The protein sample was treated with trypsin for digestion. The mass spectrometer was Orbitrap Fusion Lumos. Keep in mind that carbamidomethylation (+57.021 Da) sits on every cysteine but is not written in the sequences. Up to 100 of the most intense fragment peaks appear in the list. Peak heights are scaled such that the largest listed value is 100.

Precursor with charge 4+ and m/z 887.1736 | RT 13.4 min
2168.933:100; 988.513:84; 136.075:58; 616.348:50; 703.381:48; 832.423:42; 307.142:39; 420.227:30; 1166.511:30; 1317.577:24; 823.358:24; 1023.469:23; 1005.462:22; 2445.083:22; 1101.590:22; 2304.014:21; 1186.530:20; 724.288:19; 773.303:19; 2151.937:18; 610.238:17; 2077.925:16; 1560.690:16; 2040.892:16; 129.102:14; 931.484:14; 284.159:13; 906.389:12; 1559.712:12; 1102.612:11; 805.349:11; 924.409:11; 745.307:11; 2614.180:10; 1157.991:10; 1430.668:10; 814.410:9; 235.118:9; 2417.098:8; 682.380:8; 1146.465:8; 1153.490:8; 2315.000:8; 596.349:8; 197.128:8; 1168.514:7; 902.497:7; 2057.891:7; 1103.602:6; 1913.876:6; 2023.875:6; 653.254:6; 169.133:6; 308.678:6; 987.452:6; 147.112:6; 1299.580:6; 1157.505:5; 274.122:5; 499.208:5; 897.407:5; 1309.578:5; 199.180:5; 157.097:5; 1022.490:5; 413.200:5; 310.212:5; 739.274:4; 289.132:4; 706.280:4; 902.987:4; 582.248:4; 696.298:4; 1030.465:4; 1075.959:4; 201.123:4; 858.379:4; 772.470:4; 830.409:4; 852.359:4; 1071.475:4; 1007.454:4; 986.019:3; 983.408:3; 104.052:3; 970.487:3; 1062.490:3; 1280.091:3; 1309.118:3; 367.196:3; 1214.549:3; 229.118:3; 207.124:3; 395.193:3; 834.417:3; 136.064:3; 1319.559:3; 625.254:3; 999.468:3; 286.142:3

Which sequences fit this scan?
ESDSPHAVTVYMLEPHSCQYILGVESPVICK
Assignment confidence: 99%
Alternatives: none close

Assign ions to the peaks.
  104.052 M immonium
  129.102 y1-H2O
  136.075 Y immonium
  147.112 y1
  157.097 internal GV
  169.133 internal PV-CO
  197.128 internal PV
  201.123 internal VT
  207.124 internal PH-CO
  229.118 internal VE
  235.118 internal PH
  274.122 internal IC
  284.159 internal SPV
  286.142 internal GVE
  289.132 y2-H2O
  307.142 y2
  308.678 y5^2
  310.212 internal PVI
  413.200 internal VESP
  420.227 y3
  610.238 internal PHSCQ
  616.348 y5
  625.254 a6
  653.254 b6
  696.298 a7
  703.381 y6
  706.280 b7-H2O
  724.288 b7
  773.303 internal PHSCQY
  805.349 b8-H2O
  814.410 y7-H2O
  823.358 b8
  832.423 y7
  897.407 b16^2
  906.389 b9-H2O
  924.409 b9
  931.484 y8
  970.487 y9-H2O
  988.513 y9
  1005.462 b10-H2O
  1023.469 b10
  1075.959 b19-H2O^2
  1101.590 y10
  1157.505 b20-H2O^2
  1157.991 b20-NH3^2
  1166.511 b20^2
  1168.514 b11-H2O
  1186.530 b11
  1214.549 b21-NH3^2
  1299.580 b12-H2O
  1317.577 b12
  1430.668 b13
  1559.712 b14
  2040.892 b18
  2151.937 b19-NH3
  2168.933 b19
  2315.000 b20-NH3
  2417.098 a21
  2445.083 b21

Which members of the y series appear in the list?
y1, y2, y3, y5, y6, y7, y8, y9 and y10.

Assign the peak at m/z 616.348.
mz=616.348; ion=y5; description=the last 5 residues (PVICK), charge 1+

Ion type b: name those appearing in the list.
b6, b7, b8, b9, b10, b11, b12, b13, b14, b16, b18, b19, b20 and b21.